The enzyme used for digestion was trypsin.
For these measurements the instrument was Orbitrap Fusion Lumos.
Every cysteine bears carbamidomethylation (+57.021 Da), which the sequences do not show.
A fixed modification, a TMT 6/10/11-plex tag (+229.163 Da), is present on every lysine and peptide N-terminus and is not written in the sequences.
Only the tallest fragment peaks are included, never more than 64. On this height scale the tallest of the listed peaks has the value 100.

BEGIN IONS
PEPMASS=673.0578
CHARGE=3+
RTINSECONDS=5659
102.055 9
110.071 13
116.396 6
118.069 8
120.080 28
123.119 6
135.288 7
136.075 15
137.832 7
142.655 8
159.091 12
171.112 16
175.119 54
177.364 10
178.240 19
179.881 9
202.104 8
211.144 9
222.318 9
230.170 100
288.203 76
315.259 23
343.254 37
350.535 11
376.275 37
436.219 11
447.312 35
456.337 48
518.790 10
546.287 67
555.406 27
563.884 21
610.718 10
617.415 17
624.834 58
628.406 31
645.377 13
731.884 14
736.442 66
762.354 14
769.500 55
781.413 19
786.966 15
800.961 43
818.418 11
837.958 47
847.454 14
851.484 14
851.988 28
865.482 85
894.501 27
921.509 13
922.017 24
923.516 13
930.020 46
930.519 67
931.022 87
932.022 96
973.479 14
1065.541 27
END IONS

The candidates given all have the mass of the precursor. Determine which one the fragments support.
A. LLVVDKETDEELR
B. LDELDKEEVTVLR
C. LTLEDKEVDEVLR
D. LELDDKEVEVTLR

The answer is A, LLVVDKETDEELR. Match counts for b and y ions: 18 for A, 6 for B, 6 for C and 6 for D.

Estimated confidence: 0.99
Fragment matches: whole tag 230.170; b11(2+) 865.482; y2 288.203; y4 546.287; b9(2+) 736.442; y8(2+) 624.834; b5 769.500; y1 175.119; b2 456.337; y12(2+) 837.958; b10(2+) 800.961; b1 343.254; b7(2+) 628.406; b3 555.406; b12(2+) 922.017; a1 315.259; b6(2+) 563.884; y11(2+) 781.413; y6 762.354; y10(2+) 731.884; E immonium 102.055